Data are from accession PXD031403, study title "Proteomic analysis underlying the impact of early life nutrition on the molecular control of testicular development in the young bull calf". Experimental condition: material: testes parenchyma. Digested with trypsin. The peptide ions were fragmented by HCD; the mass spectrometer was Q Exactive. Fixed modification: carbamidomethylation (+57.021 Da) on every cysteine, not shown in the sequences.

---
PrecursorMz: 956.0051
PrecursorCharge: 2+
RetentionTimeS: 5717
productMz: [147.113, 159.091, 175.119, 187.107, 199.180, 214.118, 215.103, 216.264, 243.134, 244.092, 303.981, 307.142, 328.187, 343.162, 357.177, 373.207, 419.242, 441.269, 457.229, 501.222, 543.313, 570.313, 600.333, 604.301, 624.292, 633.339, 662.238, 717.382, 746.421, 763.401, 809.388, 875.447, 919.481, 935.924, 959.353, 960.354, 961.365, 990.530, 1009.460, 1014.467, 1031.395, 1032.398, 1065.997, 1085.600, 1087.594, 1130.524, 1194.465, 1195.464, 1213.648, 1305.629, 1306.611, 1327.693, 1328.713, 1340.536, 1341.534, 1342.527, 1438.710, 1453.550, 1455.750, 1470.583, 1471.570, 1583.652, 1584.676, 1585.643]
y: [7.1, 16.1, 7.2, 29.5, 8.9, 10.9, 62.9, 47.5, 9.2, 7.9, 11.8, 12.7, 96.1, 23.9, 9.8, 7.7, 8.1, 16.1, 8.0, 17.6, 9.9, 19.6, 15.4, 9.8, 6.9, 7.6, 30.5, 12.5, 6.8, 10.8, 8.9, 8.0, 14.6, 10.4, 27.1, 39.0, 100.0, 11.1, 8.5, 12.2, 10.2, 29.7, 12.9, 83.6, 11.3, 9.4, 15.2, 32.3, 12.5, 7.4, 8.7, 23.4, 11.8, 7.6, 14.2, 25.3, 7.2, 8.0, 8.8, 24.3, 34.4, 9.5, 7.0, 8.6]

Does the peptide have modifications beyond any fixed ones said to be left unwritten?
None to report.

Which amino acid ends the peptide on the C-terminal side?
Arginine (R)

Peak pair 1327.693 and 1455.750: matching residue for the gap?
The difference is 128.057, which corresponds to glutamine (Q), residue mass 128.059.

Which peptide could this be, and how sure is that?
{"VNELQNQPLELDVMLR": 0.99}

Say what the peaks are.
175.119 -> y1+, 214.118 -> b2+, 343.162 -> b3+, 419.242 -> y3+, 543.313 -> y9++, 633.339 -> y5+, 746.421 -> y6+, 809.388 -> b7-NH3+, 1085.600 -> y9+, 1213.648 -> y10+, 1327.693 -> y11+, 1438.710 -> y12-NH3+, 1455.750 -> y12+